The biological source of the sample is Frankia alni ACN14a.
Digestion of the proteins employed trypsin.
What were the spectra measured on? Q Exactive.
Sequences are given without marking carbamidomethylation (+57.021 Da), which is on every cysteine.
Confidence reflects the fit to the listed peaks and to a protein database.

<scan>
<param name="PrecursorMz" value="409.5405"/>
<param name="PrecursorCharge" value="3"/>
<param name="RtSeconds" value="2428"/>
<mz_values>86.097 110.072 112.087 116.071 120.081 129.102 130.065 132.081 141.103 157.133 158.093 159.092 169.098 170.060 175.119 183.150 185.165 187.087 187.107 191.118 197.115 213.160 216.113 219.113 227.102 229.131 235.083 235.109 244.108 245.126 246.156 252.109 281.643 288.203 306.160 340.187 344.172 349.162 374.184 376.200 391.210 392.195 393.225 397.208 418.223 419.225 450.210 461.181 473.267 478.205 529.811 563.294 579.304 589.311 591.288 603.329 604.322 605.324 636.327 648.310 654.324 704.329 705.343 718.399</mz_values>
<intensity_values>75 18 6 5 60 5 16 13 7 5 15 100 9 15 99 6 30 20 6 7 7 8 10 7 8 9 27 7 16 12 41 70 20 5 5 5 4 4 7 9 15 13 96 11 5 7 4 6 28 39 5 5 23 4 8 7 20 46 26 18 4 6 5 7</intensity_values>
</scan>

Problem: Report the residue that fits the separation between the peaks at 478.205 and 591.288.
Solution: Delta = 113.083; match: leucine or isoleucine (L/I) (residue mass 113.084).

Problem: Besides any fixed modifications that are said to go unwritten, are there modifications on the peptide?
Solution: No modification to report.

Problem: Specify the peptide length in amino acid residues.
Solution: Residue count: 10.

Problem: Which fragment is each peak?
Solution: y1 +R 175.119, y2 +A 246.156, y3 +F 393.225, y3++ 197.115, y4 +W 579.304, y5 +G 636.327, b2 +NH 252.109, b3 +P 349.162, b4 +E 478.205, b5 +L 591.288, b6 +G 648.310, y1-NH3 158.093, y2-NH3 229.131, y3-NH3 376.200, y4-NH3++ 281.643, b2-NH3 235.083, b4-NH3 461.181, a4 450.210, a5 563.294, internal-FA-CO 191.118, internal-GW-CO 216.113, internal-FA 219.113, internal-PE 227.102, internal-GW 244.108, internal-PEL 340.187, internal-PELG 397.208, immonium L/I 86.097, immonium H 110.072, immonium R-NH3 112.087, immonium F 120.081, immonium W 159.092

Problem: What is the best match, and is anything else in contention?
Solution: NHPELGWFAR [0.99]

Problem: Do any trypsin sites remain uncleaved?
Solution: There are none.

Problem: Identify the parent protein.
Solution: Phosphate starvation-induced protein PhoH (FRAAL6202, Q0RCJ9), residues 42 to 51.